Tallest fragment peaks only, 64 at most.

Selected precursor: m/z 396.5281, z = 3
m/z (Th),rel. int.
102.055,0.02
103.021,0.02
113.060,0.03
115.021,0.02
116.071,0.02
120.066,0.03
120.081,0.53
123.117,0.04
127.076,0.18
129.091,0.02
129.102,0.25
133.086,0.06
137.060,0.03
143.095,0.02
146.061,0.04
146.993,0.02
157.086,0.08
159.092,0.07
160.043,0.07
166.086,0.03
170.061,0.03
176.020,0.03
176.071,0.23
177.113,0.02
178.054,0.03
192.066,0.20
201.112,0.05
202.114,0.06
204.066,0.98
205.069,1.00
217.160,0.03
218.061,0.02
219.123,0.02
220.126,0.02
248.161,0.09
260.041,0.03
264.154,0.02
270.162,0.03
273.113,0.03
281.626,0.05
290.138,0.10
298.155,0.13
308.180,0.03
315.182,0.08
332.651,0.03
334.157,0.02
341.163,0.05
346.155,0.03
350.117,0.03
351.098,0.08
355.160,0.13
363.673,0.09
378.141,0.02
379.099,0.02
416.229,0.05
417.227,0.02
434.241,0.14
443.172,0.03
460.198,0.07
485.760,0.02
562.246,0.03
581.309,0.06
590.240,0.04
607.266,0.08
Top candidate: GC(cam)KNFFWKT [99%]
Mods: carbamidomethylation on C2; Molecular formula: C56H78N14O13S; Monoisotopic mass: 1186.5593 Da; Mass error: +2.6 ppm; Cleavages seen: 7 of 8; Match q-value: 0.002; From protein: Somatostatin (SST, P61278); Protein's organism: Homo sapiens; Observed mass: 1186.562 Da
Fragment matches: 102.055 -> y1-H2O; 116.071 -> y2-NH3(2+); 120.066 -> y1; 120.081 -> Imm-F; 159.092 -> Imm-W; 218.061 -> b2; 248.161 -> y2; 346.155 -> b3; 416.229 -> y3-H2O; 434.241 -> y3; 443.172 -> b4-NH3; 460.198 -> b4; 485.760 -> y7(2+); 581.309 -> y4; 590.240 -> b5-NH3; 607.266 -> b5

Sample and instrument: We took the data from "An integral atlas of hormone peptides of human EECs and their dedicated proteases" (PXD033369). Taxon: Homo sapiens. Human ileum-derived organoids with doxycycline-inducible NEUROG3 were differentiated into enteroendocrine cells to study prohormone processing. CRISPR-Cas9 knockouts of hormone-processing proteases (PCSK1, PCSK2, PCSK1/PCSK2, CPE, CPB1 and others) were compared with parental and wild-type sibling clones by peptidomics of intracellular lysates and stimulated secretomes, in technical triplicates. Undigested sample; no protease applied. The mass spectrometer used for acquisition was Orbitrap Exploris 480.